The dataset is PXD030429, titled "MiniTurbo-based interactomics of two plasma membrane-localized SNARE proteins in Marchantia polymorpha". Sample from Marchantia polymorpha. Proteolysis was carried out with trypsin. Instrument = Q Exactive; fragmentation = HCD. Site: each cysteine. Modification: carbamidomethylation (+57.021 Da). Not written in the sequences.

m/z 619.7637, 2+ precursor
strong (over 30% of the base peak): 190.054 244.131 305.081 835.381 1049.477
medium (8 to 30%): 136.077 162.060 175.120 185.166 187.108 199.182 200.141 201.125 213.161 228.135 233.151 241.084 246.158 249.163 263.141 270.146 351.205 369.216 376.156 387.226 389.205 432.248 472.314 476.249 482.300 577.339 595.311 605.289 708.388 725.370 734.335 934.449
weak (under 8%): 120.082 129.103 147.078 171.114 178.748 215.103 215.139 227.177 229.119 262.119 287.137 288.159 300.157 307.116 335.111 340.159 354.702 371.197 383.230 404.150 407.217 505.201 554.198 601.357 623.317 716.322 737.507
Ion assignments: y1 175.120, y2 246.158, y4 476.249, y5 605.289, y6 734.335, y7 835.381, y8 934.449, y9 1049.477, b1 190.054, b2 305.081, b3 404.150, b4 505.201, y6-H2O 716.322, b2-CH4SO 241.084, a1 162.060, a3 376.156, internal-DV-CO 187.108, internal-VT 201.125, internal-DV 215.103
Leading candidate: [Acetyl]-M[Oxidation]DVTEETEAR
Estimated confidence: 99%
PTMs: acetylation on the N-terminus and oxidation on M1; Calculated mass: 1237.5132 Da; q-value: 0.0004; Observed mass: 1237.513 Da; Order taken from the database: T7-E8